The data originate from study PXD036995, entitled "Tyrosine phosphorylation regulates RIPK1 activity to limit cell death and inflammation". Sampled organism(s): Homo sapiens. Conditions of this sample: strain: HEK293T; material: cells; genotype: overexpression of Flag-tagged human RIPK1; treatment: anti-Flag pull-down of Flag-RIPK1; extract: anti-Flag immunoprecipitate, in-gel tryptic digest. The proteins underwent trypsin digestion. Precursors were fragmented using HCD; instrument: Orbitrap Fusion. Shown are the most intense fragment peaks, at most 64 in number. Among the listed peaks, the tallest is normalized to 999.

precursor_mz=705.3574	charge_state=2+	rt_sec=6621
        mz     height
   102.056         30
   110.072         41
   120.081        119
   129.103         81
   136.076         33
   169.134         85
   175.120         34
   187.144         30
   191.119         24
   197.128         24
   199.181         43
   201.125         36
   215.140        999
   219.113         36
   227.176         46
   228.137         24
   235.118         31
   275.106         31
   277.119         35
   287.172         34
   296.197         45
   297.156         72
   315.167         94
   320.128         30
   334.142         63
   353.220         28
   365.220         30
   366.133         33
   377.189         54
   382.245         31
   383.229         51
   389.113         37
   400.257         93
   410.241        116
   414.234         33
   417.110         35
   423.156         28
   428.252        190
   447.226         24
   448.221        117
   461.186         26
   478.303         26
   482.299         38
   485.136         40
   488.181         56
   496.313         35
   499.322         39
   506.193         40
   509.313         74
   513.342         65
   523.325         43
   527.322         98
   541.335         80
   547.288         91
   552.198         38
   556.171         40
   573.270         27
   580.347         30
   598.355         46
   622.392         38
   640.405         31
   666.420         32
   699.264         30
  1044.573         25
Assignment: LGGSLIVAFEGC(triox)PV - good
Elemental formula: C62H100N14O21S | Precursor mass error: +6.7 ppm | Matched intensity: 62% | Backbone bonds with an ion: 10 of 13 | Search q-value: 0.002 | Source protein: Destrin (DSTN, P60981) | Taxon: Homo sapiens | Measured neutral mass: 1408.700 Da
Ion assignments:
m/z 102.056: immonium E
m/z 120.081: immonium F
m/z 191.119: int AF-28
m/z 197.128: y2-18
m/z 199.181: int LI-28
m/z 201.125: int SL
m/z 215.140: y2
m/z 219.113: int AF
m/z 227.176: int LI
m/z 228.137: b3
m/z 277.119: int FE
m/z 287.172: a4
m/z 297.156: b4-18
m/z 315.167: b4
m/z 334.142: int FEG
m/z 366.133: y3
m/z 400.257: a5
m/z 410.241: b5-18
m/z 423.156: y4
m/z 428.252: b5
m/z 447.226: int VAFE
m/z 485.136: int FEGC(triox)
m/z 513.342: a6
m/z 523.325: b6-18
m/z 541.335: b6
m/z 552.198: y5
m/z 622.392: b7-18
m/z 640.405: b7
m/z 699.264: y6
m/z 1044.573: b11